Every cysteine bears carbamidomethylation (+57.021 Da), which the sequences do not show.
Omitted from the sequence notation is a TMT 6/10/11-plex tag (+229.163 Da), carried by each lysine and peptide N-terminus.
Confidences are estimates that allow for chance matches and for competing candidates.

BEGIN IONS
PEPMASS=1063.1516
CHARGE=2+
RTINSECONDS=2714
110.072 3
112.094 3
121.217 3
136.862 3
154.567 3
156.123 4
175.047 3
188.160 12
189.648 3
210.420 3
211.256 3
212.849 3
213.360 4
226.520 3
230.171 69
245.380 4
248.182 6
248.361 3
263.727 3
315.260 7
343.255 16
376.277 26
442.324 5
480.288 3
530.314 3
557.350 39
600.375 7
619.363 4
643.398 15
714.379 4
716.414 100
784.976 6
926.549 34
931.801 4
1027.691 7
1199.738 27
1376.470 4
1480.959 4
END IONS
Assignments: 376.277 = y1, 619.363 = y3, 716.414 = y4, 926.549 = y6, 784.976 = y10^2+, 343.255 = b1, 442.324 = b2, 557.350 = b3, 1027.691 = b5, 1199.738 = b7, 600.375 = b7^2+, 315.260 = a1, 530.314 = int. KGD, 643.398 = int. DIKG, 230.171 = tag ion
Peptide: LVDIKGDPIPNEK
How sure: 99%
Other candidates: none close
Elemental formula: C88[13C]12H168N19[15N]3O27; Bond coverage: 8 of 12; Observed mass: 2124.289 Da

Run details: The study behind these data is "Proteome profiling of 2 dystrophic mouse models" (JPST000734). The material is from Mus musculus. Proteins were subjected to digestion with trypsin. Tandem mass spectra were obtained on Q Exactive by means of HCD fragmentation.